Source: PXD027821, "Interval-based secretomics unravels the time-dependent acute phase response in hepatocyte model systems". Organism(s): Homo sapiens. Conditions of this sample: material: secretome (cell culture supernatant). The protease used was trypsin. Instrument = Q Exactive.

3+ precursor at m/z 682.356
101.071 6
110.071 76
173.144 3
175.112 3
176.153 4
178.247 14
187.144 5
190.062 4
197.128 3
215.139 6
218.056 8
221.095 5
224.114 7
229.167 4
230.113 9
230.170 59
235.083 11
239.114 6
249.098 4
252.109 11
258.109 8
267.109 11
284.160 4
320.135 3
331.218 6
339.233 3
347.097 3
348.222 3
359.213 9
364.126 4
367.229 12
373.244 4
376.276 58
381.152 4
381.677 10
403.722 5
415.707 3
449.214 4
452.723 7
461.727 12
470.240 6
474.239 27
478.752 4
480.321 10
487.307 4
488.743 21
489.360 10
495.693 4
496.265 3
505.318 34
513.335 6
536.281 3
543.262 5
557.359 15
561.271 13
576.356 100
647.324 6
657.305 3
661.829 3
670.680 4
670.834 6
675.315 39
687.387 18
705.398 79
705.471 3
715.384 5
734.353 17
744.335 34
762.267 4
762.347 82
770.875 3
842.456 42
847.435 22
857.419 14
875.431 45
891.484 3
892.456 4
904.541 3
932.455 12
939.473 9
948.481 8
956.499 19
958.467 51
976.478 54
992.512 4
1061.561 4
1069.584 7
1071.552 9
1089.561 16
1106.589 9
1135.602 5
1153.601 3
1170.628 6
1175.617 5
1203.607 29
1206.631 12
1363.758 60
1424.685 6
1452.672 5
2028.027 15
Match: (+229.16)-EDSNSLTLNHEAEK(+229.16)
Match probability: 0.99
Formula: C80[13C]8H143N21[15N]2O32
Monoisotopic mass: 2044.0479 Da
Share of listed intensity explained: 74%
Bond coverage: 13 of 13
Protein match: Rab9 effector protein with kelch motifs (RABEPK, Q7Z6M1)
Position in protein: 312-325
Precursor neutral mass: 2044.046 Da
Order not shown by the fragments: none
Ion assignments:
y(1) 376.276
y(2) 505.318
y(3) 576.356
y(4) 705.398
y(5) 842.456
y(6) 956.499
y(6)^2+ 478.752
y(7) 1069.584
y(8) 1170.628
b(1) 359.213
b(2) 474.239
b(3) 561.271
b(4) 675.315
b(5) 762.347
b(6) 875.431
b(7) 976.478
b(8) 1089.561
b(9) 1203.607
b(10)^2+ 670.834
b(12)^2+ 770.875
y(2)-18 487.307
y(4)-18 687.387
y(6)-17 939.473
y(6)-17^2+ 470.240
y(8)-17 1153.601
b(3)-18 543.262
b(4)-18 657.305
b(5)-18 744.335
b(6)-18 857.419
b(7)-18 958.467
b(8)-18 1071.552
b(10)-18^2+ 661.829
b(11)-17 1452.672
a(1) 331.218
a(5) 734.353
a(6) 847.435
a(7) 948.481
a(8) 1061.561
a(9) 1175.617
int LT-28 187.144
int LT-18 197.128
int LT 215.139
int NH-28 224.114
int HE-28 239.114
int HE-18 249.098
int NH 252.109
int HE 267.109
int NHE 381.152
Imm-H 110.071
intact tag 230.170